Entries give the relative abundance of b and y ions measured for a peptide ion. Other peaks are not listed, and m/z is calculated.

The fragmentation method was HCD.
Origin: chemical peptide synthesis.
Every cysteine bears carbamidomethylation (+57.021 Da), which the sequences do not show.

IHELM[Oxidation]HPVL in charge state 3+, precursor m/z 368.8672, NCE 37
132.102: 93 [y1]
231.170: 3 [y2]
233.145: 5 [y4++]
251.150: 100 [b2]
380.193: 86 [b3]
389.189: 8 [b6++]
493.277: 30 [b4]
640.312: 35 [b5]
777.371: 11 [b6]

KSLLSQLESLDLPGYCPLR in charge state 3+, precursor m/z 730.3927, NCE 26
175.119: 1 [y1]
216.134: 1 [b2]
273.147: 1 [y4++]
288.203: 1 [y2]
329.218: 1 [b3]
354.679: 1 [y5++]
385.256: 7 [y3]
385.742: 1 [b7++]
431.716: 100 [y7++]
442.302: 8 [b4]
450.263: 2 [b8++]
488.258: 8 [y8++]
493.779: 5 [b9++]
529.334: 2 [b5]
545.286: 7 [y4]
550.322: 1 [b10++]
607.835: 25 [b11++]
657.393: 4 [b6]
664.377: 4 [b12++]
708.350: 5 [y5]
712.903: 1 [b13++]
741.414: 1 [b14++]
765.371: 12 [y6]
770.477: 4 [b7]
862.424: 93 [y7]
899.520: 9 [b8]
902.961: 1 [b16++]
975.508: 4 [y8]
986.552: 5 [b9]
1090.535: 6 [y9]
1099.636: 2 [b10]
1214.663: 23 [b11]
1290.651: 1 [y11]
1327.747: 16 [b12]

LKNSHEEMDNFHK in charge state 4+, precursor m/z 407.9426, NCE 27
147.113: 34 [y1]
216.124: 20 [y3++]
242.186: 13 [b2]
273.145: 32 [y4++]
284.172: 45 [y2]
290.664: 10 [b5++]
330.659: 3 [y5++]
355.185: 6 [b6++]
396.170: 15 [y9+++]
396.179: 15 [y6++]
419.706: 65 [b7++]
425.180: 13 [y10+++]
431.240: 46 [y3]
460.700: 3 [y7++]
463.195: 64 [y11+++]
485.227: 18 [b8++]
494.886: 23 [b12+++]
505.893: 100 [y12+++]
525.221: 10 [y8++]
542.740: 41 [b9++]
545.283: 38 [y4]
580.320: 10 [b5]
593.751: 23 [y9++]
599.761: 18 [b10++]
637.267: 27 [y10++]
660.310: 42 [y5]
694.288: 49 [y11++]
791.350: 30 [y6]
838.405: 4 [b7]
920.393: 15 [y7]
1049.436: 10 [y8]

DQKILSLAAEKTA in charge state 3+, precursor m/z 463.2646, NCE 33
191.103: 16 [y2]
243.140: 2 [b4++]
244.093: 43 [b2]
260.142: 17 [y5++]
295.661: 16 [y6++]
299.682: 1 [b5++]
319.198: 78 [y3]
343.198: 11 [b6++]
352.203: 4 [y7++]
372.188: 22 [b3]
399.740: 3 [b7++]
448.240: 63 [y4]
485.272: 58 [b4]
519.277: 100 [y5]
572.850: 3 [y11++]
590.314: 83 [y6]
598.356: 22 [b5]
685.388: 51 [b6]
703.398: 7 [y7]
790.430: 4 [y8]
798.472: 13 [b7]
869.509: 1 [b8]
903.515: 1 [y9]

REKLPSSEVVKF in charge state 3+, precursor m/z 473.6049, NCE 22
166.086: 49 [y1]
264.169: 5 [b4++]
294.181: 22 [y2]
312.695: 5 [b5++]
356.211: 9 [b6++]
393.250: 3 [y3]
399.727: 5 [b7++]
414.246: 6 [b3]
446.742: 37 [y8++]
464.248: 19 [b8++]
492.318: 5 [y4]
503.284: 5 [y9++]
513.783: 67 [b9++]
527.330: 25 [b4]
563.317: 100 [b10++]
621.361: 5 [y5]
627.364: 58 [b11++]
708.393: 8 [y6]
795.425: 7 [y7]
892.477: 9 [y8]
1026.558: 6 [b9]
1125.626: 6 [b10]

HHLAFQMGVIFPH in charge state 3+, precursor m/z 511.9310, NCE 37
156.077: 73 [y1]
253.130: 100 [y2]
275.125: 43 [b2]
367.690: 16 [b6++]
388.209: 26 [b3]
459.246: 45 [b4]
606.315: 22 [b5]
734.373: 23 [b6]
800.412: 9 [y7]

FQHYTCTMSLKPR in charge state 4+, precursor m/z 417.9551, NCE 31
175.119: 46 [y1]
272.172: 84 [y2]
300.695: 15 [y5++]
366.215: 6 [y6++]
400.267: 41 [y3]
413.193: 17 [b3]
416.739: 14 [y7++]
465.229: 13 [y11+++]
496.754: 16 [y8++]
513.351: 31 [y4]
547.278: 16 [y9++]
576.257: 4 [b4]
600.383: 100 [y5]
628.810: 17 [y10++]
731.423: 33 [y6]
832.471: 21 [y7]

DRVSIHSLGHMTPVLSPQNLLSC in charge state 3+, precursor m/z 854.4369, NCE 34
179.048: 100 [y1]
266.081: 98 [y2]
272.135: 3 [b2]
354.693: 3 [b6++]
371.204: 2 [b3]
379.165: 13 [y3]
398.209: 4 [b7++]
454.751: 2 [b8++]
458.236: 2 [b4]
483.262: 4 [b9++]
492.249: 2 [y4]
551.791: 40 [b10++]
571.320: 9 [b5]
617.311: 21 [b11++]
667.835: 55 [b12++]
708.379: 18 [b6]
716.362: 12 [b13++]
765.896: 53 [b14++]
795.411: 5 [b7]
822.438: 36 [b15++]
831.403: 6 [y7]
865.954: 40 [b16++]
908.495: 9 [b8]
914.480: 2 [b17++]
965.516: 10 [b9]
978.510: 14 [b18++]
1035.531: 18 [b19++]
1092.073: 6 [b20++]
1102.575: 4 [b10]
1148.615: 2 [b21++]
1233.616: 4 [b11]
1334.663: 5 [b12]

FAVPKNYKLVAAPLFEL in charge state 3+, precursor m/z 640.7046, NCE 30
132.102: 66 [y1]
219.113: 100 [b2]
261.145: 14 [y2]
318.181: 40 [b3]
408.213: 7 [y3]
531.311: 3 [b9++]
543.329: 4 [b5]
580.845: 2 [b10++]
616.364: 7 [b11++]
618.350: 7 [y5]
651.882: 34 [b12++]
657.372: 3 [b6]
689.387: 3 [y6]
689.392: 3 [y12++]
700.408: 9 [b13++]
756.951: 43 [b14++]
760.424: 4 [y7]
820.435: 4 [b7]
830.485: 9 [b15++]
859.492: 3 [y8]
895.006: 7 [b16++]
948.530: 2 [b8]
1061.614: 4 [b9]
1160.683: 3 [b10]
1231.720: 3 [b11]
1302.757: 7 [b12]

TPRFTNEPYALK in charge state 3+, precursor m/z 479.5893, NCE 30
147.113: 20 [y1]
199.108: 1 [b2]
251.642: 1 [b4++]
260.197: 16 [y2]
296.179: 36 [y5++]
302.166: 1 [b5++]
331.234: 25 [y3]
355.209: 4 [b3]
359.188: 9 [b6++]
423.709: 5 [b7++]
468.245: 1 [y8++]
472.235: 4 [b8++]
494.297: 31 [y4]
502.277: 10 [b4]
591.350: 100 [y5]
603.325: 18 [b5]
619.830: 3 [y10++]
668.356: 23 [y11++]
717.368: 50 [b6]
720.393: 6 [y6]
834.436: 1 [y7]
846.410: 18 [b7]

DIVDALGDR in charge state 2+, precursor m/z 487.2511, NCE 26
175.119: 6 [y1]
229.118: 62 [b2]
266.148: 1 [y5++]
290.146: 1 [y2]
328.187: 7 [b3]
347.167: 22 [y3]
373.196: 6 [y7++]
429.738: 1 [y8++]
443.214: 4 [b4]
460.251: 17 [y4]
514.251: 5 [b5]
531.289: 34 [y5]
627.335: 1 [b6]
646.315: 81 [y6]
745.384: 100 [y7]

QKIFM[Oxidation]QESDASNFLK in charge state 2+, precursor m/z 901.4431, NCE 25
147.113: 47 [y1]
257.161: 22 [b2]
260.197: 40 [y2]
370.245: 100 [b3]
664.349: 33 [b5]
679.377: 50 [y6]
698.314: 26 [b12++]
771.848: 38 [b13++]
828.390: 25 [b14++]
881.436: 55 [y8]
921.450: 25 [b7]
1010.479: 36 [y9]
1123.509: 27 [b9]
1138.537: 49 [y10]
1432.641: 64 [y12]
1545.725: 57 [y13]